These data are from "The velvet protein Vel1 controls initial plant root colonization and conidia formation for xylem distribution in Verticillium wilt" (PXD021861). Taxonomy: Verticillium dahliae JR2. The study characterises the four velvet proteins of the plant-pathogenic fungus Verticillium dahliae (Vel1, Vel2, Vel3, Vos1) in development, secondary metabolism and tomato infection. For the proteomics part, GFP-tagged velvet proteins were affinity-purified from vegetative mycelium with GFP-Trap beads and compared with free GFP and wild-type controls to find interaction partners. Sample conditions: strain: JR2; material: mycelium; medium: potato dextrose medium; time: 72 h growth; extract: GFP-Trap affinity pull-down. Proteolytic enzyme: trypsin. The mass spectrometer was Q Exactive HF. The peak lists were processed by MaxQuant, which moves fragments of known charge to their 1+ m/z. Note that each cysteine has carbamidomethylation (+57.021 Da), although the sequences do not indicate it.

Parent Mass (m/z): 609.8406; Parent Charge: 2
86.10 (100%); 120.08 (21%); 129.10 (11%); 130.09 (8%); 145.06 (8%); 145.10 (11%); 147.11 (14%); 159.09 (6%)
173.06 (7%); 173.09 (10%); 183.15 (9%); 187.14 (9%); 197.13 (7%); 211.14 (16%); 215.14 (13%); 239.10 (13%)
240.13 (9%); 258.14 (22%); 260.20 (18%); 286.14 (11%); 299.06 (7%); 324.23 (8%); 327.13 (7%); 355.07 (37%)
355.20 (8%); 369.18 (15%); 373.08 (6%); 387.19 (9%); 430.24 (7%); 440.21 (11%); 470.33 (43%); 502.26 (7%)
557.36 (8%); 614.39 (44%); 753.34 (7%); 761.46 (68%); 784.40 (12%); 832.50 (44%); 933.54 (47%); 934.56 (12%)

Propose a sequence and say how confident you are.
  N(deam)GITAFGSPIIK [secure, 98%]

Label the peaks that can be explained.
ion	m/z
y1	147.11
y2	260.20
y4	470.33
y5	557.36
y6	614.39
y7	761.46
y8	832.50
y9	933.54
b2	173.06
b3	286.14
b4	387.19
y1-H2O	129.10
y1-NH3	130.09
b4-H2O	369.18
b5-H2O	440.21
a2	145.06
a3	258.14
internal-TA-CO	145.10
internal-TA	173.09
internal-PI-CO	183.15
internal-IT-CO	187.14
internal-IT-H2O	197.13
internal-PI	211.14
internal-IT	215.14
internal-PII	324.23
internal-GSPI	355.20
immonium L/I	86.10
immonium F	120.08

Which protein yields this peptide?
Ornithine aminotransferase (BJF96_g1823, A0A2J8F4Y4), residues 352 to 363.

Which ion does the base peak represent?
m/z: 86.10 | Ion: immonium L/I | Description: the immonium ion of leucine or isoleucine